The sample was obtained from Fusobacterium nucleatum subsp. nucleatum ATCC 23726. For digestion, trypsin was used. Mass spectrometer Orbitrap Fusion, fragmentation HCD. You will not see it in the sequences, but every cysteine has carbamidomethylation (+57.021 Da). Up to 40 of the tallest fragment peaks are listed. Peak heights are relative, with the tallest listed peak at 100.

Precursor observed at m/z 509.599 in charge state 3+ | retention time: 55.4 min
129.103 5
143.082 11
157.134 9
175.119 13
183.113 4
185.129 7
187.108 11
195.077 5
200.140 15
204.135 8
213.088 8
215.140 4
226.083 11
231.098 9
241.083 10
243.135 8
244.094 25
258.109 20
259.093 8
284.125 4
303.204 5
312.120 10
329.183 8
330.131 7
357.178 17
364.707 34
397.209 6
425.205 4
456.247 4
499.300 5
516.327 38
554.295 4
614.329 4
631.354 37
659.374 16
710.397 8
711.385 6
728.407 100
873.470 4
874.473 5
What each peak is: 175.119 is y_1 +R, 516.327 is y_4 +NVK, 631.354 is y_5 +N[+0.9840], 728.407 is y_6 +P, 364.707 is y_6++, 259.093 is b_2 +EE, 330.131 is b_3 +A, 499.300 is y_4-NH3, 614.329 is y_5-NH3, 711.385 is y_6-NH3, 241.083 is b_2-H2O, 312.120 is b_3-H2O, 425.205 is b_4-H2O, 231.098 is a_2, 157.134 is internal-AI-CO, 185.129 is internal-AI, 213.088 is internal-PN[+0.9840], 215.140 is internal-IE-CO, 226.083 is internal-EN-H2O, 243.135 is internal-IE, 244.094 is internal-EN, 357.178 is internal-IEN, 554.295 is internal-PN[+0.9840]NVK
Possible sequences:
#1 EEAIENIPN[+0.9840]NVKR (about even, 50%)
#2 EEALENIPN[+0.9840]NVKR (about even, 50%)
These differ only by I and L, which have the same mass.